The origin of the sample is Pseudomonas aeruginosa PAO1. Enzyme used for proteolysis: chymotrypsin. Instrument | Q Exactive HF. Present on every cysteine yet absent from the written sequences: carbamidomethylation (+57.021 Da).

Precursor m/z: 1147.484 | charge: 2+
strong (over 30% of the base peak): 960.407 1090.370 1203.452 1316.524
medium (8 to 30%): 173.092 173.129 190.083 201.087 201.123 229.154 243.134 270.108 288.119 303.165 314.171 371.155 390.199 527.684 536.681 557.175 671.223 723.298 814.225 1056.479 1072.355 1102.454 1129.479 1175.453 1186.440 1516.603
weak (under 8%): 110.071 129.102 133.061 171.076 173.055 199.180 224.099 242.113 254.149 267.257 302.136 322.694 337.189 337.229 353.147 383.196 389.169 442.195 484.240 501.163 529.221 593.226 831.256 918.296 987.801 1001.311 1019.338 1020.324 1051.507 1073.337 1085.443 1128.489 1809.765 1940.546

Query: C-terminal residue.
The residue is asparagine (N).

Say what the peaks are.
immonium H (110.071); y1 (133.061); y2-NH3 (173.055); internal TA (173.092); internal SI-CO (173.129); y2 (190.083); internal EA (201.087); internal SI (201.123); internal IE (243.134); internal EAS-H2O (270.108); internal EAS (288.119); internal TAE (302.136); y3 (303.165); internal IEA (314.171); internal EAST (389.169); y4 (390.199); b5 (557.175); b11-H2O 2+ (593.226); b6 (671.223); b13 2+ (723.298); b7-NH3 (814.225); b7 (831.256); b8 (918.296); b9-H2O (1001.311); b9 (1019.338); b10-H2O (1072.355); b10-NH3 (1073.337); b10 (1090.370); a11 (1175.453); b11-NH3 (1186.440); b11 (1203.452); b12 (1316.524); b14 (1516.603)

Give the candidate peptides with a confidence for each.
CSGHDNCSTAIIEASTAESIGN
Reliability: 0.99
Runners-up: none

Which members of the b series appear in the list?
b5, b6, b7, b8, b9, b10, b11, b12, b13 and b14.

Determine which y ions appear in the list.
y1, y2, y3 and y4.